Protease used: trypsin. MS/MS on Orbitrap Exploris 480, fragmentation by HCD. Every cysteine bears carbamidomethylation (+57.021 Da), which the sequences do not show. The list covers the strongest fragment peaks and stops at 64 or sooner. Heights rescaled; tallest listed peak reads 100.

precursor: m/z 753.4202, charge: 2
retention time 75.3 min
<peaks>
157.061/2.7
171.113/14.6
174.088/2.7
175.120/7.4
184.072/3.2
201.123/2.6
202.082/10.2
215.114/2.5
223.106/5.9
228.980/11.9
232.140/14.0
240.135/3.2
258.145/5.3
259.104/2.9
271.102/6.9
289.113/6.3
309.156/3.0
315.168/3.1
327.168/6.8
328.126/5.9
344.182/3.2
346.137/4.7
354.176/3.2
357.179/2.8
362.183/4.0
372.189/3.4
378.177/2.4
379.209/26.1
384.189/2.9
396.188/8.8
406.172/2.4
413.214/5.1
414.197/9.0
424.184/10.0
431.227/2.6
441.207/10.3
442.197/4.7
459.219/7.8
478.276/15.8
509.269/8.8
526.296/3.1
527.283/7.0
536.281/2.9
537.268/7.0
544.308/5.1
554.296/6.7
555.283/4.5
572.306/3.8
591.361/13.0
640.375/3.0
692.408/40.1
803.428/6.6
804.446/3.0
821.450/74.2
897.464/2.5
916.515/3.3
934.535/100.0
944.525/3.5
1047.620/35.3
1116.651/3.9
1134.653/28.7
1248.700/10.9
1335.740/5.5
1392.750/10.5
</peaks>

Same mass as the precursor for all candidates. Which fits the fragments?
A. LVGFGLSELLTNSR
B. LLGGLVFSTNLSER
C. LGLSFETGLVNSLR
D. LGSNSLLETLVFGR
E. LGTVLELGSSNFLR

D, peptide LGSNSLLETLVFGR. The number of matched b and y ions is 4 for A, 2 for B, 4 for C, 17 for D and 4 for E.

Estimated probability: 99%
Ions assigned: 171.113 [b2] | 174.088 [internal-SN-CO] | 175.120 [y1] | 184.072 [internal-SN-H2O] | 201.123 [internal-SL] | 202.082 [internal-SN] | 215.114 [y2-NH3] | 232.140 [y2] | 240.135 [b3-H2O] | 258.145 [b3] | 259.104 [internal-GSN] | 271.102 [internal-SNS-H2O] | 289.113 [internal-SNS] | 315.168 [internal-NSL] | 344.182 [internal-LET] | 346.137 [internal-GSNS] | 354.176 [b4-H2O] | 362.183 [y3-NH3] | 372.189 [b4] | 379.209 [y3] | 431.227 [a5] | 441.207 [b5-H2O] | 442.197 [b5-NH3] | 459.219 [b5] | 478.276 [y4] | 544.308 [a6] | 554.296 [b6-H2O] | 572.306 [b6] | 591.361 [y5] | 692.408 [y6] | 821.450 [y7] | 897.464 [b9-H2O] | 934.535 [y8] | 1047.620 [y9] | 1116.651 [y10-H2O] | 1134.653 [y10] | 1248.700 [y11] | 1392.750 [y13]